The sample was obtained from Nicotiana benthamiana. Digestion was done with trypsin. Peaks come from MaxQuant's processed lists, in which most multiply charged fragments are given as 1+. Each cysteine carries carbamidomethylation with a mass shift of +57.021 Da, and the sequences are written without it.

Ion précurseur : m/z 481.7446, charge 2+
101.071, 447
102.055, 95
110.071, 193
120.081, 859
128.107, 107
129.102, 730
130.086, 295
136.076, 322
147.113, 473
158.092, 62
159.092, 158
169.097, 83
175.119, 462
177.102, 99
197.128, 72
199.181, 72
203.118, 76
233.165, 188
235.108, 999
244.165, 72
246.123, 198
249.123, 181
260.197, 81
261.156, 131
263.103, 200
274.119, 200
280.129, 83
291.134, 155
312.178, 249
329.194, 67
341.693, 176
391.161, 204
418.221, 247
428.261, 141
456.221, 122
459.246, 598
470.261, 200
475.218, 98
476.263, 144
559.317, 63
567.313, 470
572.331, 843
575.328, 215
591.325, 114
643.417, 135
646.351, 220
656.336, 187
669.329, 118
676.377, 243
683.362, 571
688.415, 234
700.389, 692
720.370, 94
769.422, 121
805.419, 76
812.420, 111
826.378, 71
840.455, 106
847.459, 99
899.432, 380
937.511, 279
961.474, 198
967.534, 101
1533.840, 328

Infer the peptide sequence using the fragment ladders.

Precursor m/z 481.7446 at 2+ works out to 961.475 Da neutral mass.

Reading from the C-terminal end, the y series starts at water plus a proton (19.018):
y1 175.119: +156.101 = R
y2 312.178: +137.059 = H
y3 459.246: +147.068 = F
y4 572.331: +113.085 = L/I
y5 700.389: +128.058 = Q
y6 847.459: +147.070 = F
Remaining mass between the last y ion and MH+: 115.02 = D

Reading from the N-terminal end, the b series starts at a proton (1.007):
b2 263.103: +262.096 = a mass that would fit D + F, or M + M
b3 391.161: +128.058 = Q

The peptide DFQLFHR is the match, with a theoretical mass of 961.477 Da. The steps do not tell L from I, so the letters chosen there are not shown by the ladders.

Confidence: high, 99%
Explained peaks: y1 at 175.119, y2 at 312.178, y3 at 459.246, y4 at 572.331, y5 at 700.389, y6 at 847.459, b2 at 263.103, b3 at 391.161, y1-NH3 at 158.092, y5-NH3 at 683.362, a2 at 235.108, imm. Q at 101.071, imm. H at 110.071, imm. F at 120.081